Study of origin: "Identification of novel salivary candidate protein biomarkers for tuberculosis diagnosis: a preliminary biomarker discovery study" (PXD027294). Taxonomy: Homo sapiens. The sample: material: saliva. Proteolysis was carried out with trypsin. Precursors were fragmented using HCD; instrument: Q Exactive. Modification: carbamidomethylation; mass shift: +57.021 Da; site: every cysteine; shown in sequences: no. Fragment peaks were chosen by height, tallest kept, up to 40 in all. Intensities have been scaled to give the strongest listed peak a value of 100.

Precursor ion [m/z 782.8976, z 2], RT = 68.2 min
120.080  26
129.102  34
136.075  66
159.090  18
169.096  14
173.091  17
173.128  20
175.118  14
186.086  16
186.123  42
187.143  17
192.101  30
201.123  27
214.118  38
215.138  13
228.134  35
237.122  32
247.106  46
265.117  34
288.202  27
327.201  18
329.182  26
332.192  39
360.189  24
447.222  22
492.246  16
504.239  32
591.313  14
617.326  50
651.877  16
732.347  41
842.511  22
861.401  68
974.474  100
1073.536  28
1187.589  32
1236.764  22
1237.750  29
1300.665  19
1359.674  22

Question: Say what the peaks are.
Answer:
332.192 → y3 +GQK
447.222 → y4 +D
504.239 → y5 +G
617.326 → y6 +L
732.347 → y7 +D
861.401 → y8 +E
974.474 → y9 +L
1073.536 → y10 +V
1187.589 → y11 +N
1300.665 → y12 +L
265.117 → b2 +YT
492.246 → b4 +LN
591.313 → b5 +V
129.102 → y1-H2O
247.106 → b2-H2O
360.189 → b3-H2O
237.122 → a2
186.086 → int. GQ
186.123 → int. NV-CO
187.143 → int. TL-CO
214.118 → int. NV
215.138 → int. TL
228.134 → int. LN
327.201 → int. LNV
329.182 → int. TLN
136.075 → Y immonium

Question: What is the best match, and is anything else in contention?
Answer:
* YTLNVLEDLGDGQK | 0.99

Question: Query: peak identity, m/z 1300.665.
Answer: The peak at m/z 1300.665 belongs to y12, i.e. the last 12 residues (LNVLEDLGDGQK), charge 1+.

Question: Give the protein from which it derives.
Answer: Plastin-3 (PLS3, P13797), residues 505 to 518.

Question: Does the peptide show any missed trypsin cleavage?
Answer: There are none.